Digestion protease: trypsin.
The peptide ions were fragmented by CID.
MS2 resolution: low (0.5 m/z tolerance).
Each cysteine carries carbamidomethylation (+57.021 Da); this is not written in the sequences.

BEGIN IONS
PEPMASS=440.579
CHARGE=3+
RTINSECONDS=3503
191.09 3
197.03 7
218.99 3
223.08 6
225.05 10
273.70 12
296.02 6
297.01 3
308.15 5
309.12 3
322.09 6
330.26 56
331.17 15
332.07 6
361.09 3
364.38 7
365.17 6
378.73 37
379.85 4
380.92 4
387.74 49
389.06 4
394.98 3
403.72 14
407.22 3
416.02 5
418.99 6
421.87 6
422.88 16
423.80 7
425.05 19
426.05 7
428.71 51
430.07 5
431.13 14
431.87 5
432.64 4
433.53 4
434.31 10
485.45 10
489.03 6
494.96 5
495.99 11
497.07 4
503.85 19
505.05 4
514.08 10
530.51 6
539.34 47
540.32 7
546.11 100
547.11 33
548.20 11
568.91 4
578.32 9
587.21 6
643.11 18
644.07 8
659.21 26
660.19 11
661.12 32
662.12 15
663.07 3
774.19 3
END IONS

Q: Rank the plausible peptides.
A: EIAEAFLGQTIK
Confidence in the match: 0.99
Runners-up: none close

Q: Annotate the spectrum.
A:
225.05,b2-18
273.70,y5^2
296.02,b3-18
330.26,y6^2
361.09,y3
378.73,b7-18^2
387.74,b7^2
403.72,y7^2
425.05,b4-18
426.05,b4-18 iso1
489.03,y4
495.99,b5-18
497.07,b5-18 iso1
503.85,y9^2
514.08,b5
539.34,y10^2
546.11,y5
547.11,y5 iso1
578.32,b11-18^2
643.11,b6-18
644.07,b6-18 iso1
659.21,y6
660.19,y6 iso1
661.12,b6
662.12,b6 iso1
774.19,b7

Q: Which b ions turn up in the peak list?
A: b5, b6 and b7.

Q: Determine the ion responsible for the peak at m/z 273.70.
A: m/z: 273.70 | Ion: y5^2 | Description: the last 5 residues (GQTIK), charge 2+